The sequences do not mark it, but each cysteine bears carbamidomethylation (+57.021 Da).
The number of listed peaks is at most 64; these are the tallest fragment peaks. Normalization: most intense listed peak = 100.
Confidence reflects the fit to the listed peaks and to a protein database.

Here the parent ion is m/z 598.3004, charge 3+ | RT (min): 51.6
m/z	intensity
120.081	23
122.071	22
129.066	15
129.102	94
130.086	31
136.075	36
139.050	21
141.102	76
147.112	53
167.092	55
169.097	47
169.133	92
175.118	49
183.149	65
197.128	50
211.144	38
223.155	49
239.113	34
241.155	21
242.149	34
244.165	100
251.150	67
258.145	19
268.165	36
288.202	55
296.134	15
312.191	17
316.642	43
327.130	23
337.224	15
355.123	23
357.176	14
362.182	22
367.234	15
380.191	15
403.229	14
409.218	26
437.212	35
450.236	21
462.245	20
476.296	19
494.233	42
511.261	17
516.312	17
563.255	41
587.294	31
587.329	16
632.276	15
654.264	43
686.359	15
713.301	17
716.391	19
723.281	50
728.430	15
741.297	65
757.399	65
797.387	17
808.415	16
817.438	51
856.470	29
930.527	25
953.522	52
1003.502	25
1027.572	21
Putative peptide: HLEGGCSVPVAVHTAMK (0.99)
Elemental formula: C76H125N23O23S2 | Calculated mass: 1791.8760 Da | Precursor mass error: +1.9 ppm | Explained intensity: 40% | Cleavages seen: 13 of 16 | Protein match: Porphobilinogen deaminase (HMBS, P08397) | Protein positions: 256-272 | Precursor neutral mass: 1791.879 Da
Peaks accounted for: 129.102 -> y1-H2O; 130.086 -> y1-NH3; 147.112 -> y1; 223.155 -> a2; 251.150 -> b2; 268.165 -> internal-PVA; 357.176 -> internal-LEGG; 362.182 -> b3-H2O; 367.234 -> internal-VPVA; 380.191 -> b3; 409.218 -> a4; 437.212 -> b4; 450.236 -> y4; 494.233 -> b5; 587.294 -> y5; 654.264 -> b6; 686.359 -> y6; 713.301 -> a7; 723.281 -> b7-H2O; 741.297 -> b7; 757.399 -> y7; 856.470 -> y8; 953.522 -> y9

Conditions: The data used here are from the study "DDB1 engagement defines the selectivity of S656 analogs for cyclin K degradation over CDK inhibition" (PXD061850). The biological source of the sample is Homo sapiens. Conditions of this sample: strain: OCI-AML5; material: cells. The digest was prepared with trypsin. Acquisition: HCD on Q Exactive HF.